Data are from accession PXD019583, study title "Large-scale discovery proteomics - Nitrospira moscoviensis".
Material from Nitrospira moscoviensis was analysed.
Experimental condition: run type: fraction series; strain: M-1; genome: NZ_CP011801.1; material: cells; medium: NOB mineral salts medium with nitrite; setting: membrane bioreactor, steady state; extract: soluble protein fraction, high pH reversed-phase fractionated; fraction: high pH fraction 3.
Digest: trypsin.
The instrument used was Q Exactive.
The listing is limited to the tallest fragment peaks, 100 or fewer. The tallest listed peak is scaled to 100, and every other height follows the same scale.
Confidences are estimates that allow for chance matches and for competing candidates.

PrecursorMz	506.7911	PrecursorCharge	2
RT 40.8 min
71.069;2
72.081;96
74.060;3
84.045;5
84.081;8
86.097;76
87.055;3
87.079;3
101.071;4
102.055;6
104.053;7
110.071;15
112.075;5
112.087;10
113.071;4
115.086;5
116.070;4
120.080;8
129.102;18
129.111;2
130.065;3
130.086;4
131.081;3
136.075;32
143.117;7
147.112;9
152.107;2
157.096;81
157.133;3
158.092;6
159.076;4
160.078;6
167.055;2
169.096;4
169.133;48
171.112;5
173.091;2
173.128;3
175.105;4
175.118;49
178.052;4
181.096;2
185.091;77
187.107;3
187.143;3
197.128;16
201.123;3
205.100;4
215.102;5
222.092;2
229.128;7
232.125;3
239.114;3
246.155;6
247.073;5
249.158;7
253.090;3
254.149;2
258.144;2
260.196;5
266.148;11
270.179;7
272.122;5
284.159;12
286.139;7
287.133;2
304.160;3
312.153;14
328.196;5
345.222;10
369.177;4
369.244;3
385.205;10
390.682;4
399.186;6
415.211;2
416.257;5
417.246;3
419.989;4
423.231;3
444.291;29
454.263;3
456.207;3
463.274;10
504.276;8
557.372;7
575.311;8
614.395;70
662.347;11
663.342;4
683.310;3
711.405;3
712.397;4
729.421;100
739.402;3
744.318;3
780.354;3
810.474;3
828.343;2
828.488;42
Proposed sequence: SPVDGIVVAR
Confidence in the match: very high
Theoretical neutral mass: 1011.5713 Da | Precursor error: -3.6 ppm | Explained intensity: 73% | Bonds covered: 9 of 9 | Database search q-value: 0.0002 | Source protein: Putative Efflux transporter, RND family, MFP subunit, Macrolide-specific efflux protein (macA, A0A0K2G941) | Location: 185-194 | Precursor neutral mass: 1011.568 Da | Residues the ladder does not order: none
Fragment assignments: 729.421 = y7, 72.081 = imm. V, 157.096 = a2, 185.091 = b2, 86.097 = imm. L/I, 614.395 = y6, 175.118 = y1, 169.133 = internal PV-CO, 828.488 = y8, 444.291 = y4, 197.128 = internal PV, 312.153 = internal PVD, 284.159 = b3, 266.148 = b3-H2O, 345.222 = y3, 385.205 = internal VDGI, 112.087 = imm. R-NH3, 463.274 = y9^2, 557.372 = y5, 270.179 = internal GIV, 143.117 = internal GI-CO, 229.128 = y2-NH3, 286.139 = internal DGI, 246.155 = y2, 158.092 = y1-NH3, 399.186 = b4, 171.112 = internal GI, 272.122 = internal VDG, 328.196 = y3-NH3, 215.102 = internal VD, 369.177 = internal PVDG, 712.397 = y7-NH3, 456.207 = b5, 810.474 = y8-H2O, 711.405 = y7-H2O, 187.107 = internal VD-CO
Probably mixed in: YLTHDNISASLER (3+, m/z 506.92): 304.160 = y2, 417.246 = y3, 504.276 = y4, 575.311 = y5, 662.347 = y6